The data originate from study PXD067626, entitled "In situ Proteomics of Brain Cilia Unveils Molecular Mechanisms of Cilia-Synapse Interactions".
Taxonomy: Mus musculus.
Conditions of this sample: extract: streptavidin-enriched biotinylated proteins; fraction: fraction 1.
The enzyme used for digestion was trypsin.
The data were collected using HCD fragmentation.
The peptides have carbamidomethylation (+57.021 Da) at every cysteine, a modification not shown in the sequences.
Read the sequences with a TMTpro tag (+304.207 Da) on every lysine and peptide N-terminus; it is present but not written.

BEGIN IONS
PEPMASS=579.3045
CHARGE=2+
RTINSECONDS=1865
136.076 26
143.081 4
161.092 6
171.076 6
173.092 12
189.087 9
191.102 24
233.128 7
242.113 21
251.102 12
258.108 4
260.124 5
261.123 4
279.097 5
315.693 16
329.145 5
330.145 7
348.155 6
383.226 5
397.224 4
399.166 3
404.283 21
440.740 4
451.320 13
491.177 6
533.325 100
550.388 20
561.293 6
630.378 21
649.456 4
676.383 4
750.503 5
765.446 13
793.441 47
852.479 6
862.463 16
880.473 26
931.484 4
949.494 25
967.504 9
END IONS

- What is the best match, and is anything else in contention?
  VEPYSSTA [very strong]

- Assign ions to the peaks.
  136.076: immonium Y; 161.092: ST-CO internal; 171.076: ST-H2O internal; 173.092: y2-H2O; 189.087: ST internal; 191.102: y2; 233.128: PY-CO internal; 251.102: YS internal; 260.124: y3-H2O; 261.123: PY internal; 330.145: PYS-H2O internal; 348.155: PYS internal; 404.283: b1; 533.325: b2; 630.378: b3; 765.446: a4; 793.441: b4; 852.479: a5; 862.463: b5-H2O; 880.473: b5; 949.494: b6-H2O; 967.504: b6

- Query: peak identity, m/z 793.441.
  For m/z 793.441, the assignment is b4: the first 4 residues (VEPY), charge 1+.

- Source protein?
  Neural cell adhesion molecule 1 (Ncam1, P13595), residues 509 to 516.

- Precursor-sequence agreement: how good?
  Since the calculated m/z is 579.3041, the error works out to +0.7 ppm.

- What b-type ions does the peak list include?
  b1, b2, b3, b4, b5 and b6.